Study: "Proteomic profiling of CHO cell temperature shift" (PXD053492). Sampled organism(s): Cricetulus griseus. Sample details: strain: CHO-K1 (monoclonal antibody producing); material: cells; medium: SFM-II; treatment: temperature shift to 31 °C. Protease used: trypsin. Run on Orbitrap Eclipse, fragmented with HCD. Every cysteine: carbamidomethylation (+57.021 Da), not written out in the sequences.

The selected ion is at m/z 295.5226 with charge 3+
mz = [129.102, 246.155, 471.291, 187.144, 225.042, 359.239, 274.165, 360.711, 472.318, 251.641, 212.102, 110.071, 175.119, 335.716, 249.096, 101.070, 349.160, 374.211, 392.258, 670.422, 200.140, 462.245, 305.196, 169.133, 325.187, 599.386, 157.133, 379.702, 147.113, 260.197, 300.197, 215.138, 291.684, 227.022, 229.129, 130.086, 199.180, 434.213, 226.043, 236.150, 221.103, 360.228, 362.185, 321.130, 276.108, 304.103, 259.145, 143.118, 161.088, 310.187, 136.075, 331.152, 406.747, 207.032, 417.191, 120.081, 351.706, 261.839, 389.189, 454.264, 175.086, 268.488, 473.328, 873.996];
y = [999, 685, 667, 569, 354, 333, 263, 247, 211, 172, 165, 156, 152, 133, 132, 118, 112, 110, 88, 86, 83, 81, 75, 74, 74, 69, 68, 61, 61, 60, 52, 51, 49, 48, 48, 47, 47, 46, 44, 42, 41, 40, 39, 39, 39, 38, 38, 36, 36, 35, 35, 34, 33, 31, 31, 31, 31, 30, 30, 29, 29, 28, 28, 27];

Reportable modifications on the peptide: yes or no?
No.

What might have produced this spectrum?
- TLAKPNIK | 99%

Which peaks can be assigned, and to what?
y1-H2O at 129.102, y4 at 471.291, a2 at 187.144, y6 2+ at 335.716, y7 2+ at 392.258, y6 at 670.422, PNI internal at 325.187, y5 at 599.386, y1 at 147.113, y2 at 260.197, y5 2+ at 300.197, b2 at 215.138, y5-NH3 2+ at 291.684, y1-NH3 at 130.086, y4 2+ at 236.150, y7 3+ at 261.839, y4-NH3 at 454.264